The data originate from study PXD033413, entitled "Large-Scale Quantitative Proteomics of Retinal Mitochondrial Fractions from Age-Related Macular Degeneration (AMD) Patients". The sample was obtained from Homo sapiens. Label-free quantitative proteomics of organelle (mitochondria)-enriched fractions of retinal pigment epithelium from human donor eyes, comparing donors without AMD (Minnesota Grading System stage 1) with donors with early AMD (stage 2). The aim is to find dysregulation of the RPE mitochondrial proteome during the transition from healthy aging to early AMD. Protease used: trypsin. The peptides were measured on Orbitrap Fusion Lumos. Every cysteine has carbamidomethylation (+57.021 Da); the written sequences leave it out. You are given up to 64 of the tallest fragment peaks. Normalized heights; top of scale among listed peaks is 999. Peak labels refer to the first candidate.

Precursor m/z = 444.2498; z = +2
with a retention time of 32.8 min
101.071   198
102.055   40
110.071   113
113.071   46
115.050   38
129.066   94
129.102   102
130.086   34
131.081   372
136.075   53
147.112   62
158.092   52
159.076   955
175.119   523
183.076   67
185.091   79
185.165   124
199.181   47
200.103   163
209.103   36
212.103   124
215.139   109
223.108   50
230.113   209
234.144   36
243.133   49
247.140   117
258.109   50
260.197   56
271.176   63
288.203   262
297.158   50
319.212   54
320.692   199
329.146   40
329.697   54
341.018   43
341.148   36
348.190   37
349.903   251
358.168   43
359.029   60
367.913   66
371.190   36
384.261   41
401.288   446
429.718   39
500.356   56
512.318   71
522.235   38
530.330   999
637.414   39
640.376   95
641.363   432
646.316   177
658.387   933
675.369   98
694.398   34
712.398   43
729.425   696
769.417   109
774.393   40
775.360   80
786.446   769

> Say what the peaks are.
175.119 (y1), 288.203 (y2), 401.288 (y3), 530.330 (y4), 658.387 (y5), 329.697 (y5 2+), 729.425 (y6), 786.446 (y7), 159.076 (b2), 230.113 (b3), 358.168 (b4), 158.092 (y1-NH3), 271.176 (y2-NH3), 384.261 (y3-NH3), 512.318 (y4-H2O), 640.376 (y5-H2O), 641.363 (y5-NH3), 320.692 (y5-H2O 2+), 712.398 (y6-NH3), 769.417 (y7-NH3), 212.103 (b3-H2O), 341.148 (b4-NH3), 131.081 (a2), 129.066 (int(GA)), 200.103 (int(AQ)), 215.139 (int(EL-CO)), 243.133 (int(EL)), 258.109 (int(QE)), 329.146 (int(AQE)), 371.190 (int(QEL)), 101.071 (immonium Q), 102.055 (immonium E)

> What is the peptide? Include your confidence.
TGAQELLR
Confidence: confident

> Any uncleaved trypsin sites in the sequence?
Count: 0.

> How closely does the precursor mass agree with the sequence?
Calculated m/z 444.2509 implies an error of -2.5 ppm.

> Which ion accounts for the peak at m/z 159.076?
m/z 159.076 represents b2, namely the first 2 residues (TG), charge 1+.

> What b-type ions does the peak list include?
b2, b3 and b4.